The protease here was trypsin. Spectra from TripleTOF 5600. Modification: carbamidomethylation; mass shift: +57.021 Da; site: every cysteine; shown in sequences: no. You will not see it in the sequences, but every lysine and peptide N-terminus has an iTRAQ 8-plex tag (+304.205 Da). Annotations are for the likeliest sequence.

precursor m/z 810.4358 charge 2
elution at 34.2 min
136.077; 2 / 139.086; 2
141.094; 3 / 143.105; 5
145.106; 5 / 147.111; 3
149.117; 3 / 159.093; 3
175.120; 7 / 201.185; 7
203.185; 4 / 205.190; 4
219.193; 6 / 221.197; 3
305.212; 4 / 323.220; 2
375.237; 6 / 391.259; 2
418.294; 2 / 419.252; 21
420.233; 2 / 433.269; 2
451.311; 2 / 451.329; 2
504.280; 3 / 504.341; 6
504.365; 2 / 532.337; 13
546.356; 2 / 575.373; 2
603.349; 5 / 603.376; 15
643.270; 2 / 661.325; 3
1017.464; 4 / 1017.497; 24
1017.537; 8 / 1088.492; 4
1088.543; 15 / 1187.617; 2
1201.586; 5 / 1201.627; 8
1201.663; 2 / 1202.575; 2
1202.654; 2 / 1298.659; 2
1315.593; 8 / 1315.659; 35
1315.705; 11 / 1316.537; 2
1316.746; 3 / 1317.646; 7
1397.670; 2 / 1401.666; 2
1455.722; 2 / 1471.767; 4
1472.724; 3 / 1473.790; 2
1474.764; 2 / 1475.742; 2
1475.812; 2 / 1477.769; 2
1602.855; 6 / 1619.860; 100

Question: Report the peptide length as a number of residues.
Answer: Peptide length = 11 residues.

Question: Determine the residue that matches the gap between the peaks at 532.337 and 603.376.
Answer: Observed difference: 71.039. Matching residue: alanine (A). Residue mass: 71.037.

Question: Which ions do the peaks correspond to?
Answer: y1 175.120, y3 375.237, y4 504.280, y8 1017.497, y9 1088.543, y10 1201.627, b2 532.337, b3 603.376, a1 391.259, internal PTWEE 643.270, W immonium 159.093, whole tag 305.212

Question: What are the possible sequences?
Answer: NLAPTWEELSR (prob. 0.99)